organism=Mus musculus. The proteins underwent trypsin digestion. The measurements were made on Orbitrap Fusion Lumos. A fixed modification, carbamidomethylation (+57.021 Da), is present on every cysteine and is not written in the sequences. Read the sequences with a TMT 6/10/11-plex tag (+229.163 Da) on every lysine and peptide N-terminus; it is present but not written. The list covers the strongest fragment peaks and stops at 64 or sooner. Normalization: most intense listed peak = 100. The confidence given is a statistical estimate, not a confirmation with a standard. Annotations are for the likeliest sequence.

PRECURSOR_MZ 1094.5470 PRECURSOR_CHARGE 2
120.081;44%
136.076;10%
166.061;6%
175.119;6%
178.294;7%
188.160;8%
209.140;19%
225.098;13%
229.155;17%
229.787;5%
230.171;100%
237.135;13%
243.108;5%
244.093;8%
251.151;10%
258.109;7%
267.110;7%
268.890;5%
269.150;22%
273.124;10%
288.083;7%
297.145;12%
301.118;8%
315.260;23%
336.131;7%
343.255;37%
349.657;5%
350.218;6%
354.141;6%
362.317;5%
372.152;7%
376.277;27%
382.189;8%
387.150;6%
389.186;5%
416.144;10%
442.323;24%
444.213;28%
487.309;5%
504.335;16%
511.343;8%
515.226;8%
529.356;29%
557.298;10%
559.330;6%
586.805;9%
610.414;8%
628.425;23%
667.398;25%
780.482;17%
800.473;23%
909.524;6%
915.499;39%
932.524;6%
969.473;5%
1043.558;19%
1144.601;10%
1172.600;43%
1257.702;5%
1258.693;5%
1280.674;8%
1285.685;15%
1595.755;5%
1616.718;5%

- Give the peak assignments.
  230.171 = cleaved tag | 1172.600 = b9 | 915.499 = b7 | 343.255 = b1 | 529.356 = b3 | 442.323 = b2 | 628.425 = b4 | 800.473 = b6 | 315.260 = a1 | 1043.558 = b8 | 229.155 = y2 | 1285.685 = b10 | 136.076 = Imm-Y | 416.144 = internal GDDQ | 1144.601 = a9 | 610.414 = b4-H2O | 515.226 = internal HVYD | 511.343 = b3-H2O | 288.083 = internal GDD | 387.150 = internal VGDD | 350.218 = internal IHV | 389.186 = y3

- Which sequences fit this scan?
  {"IVSVGDDQEIHVYDCPI": "confident, 99%"}

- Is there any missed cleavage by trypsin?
  Zero.

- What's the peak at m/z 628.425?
  Peak at m/z 628.425, assigned b4: the first 4 residues (IVSV), charge 1+.

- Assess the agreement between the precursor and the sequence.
  Error in ppm: +3.4 (calculated m/z 1094.5433).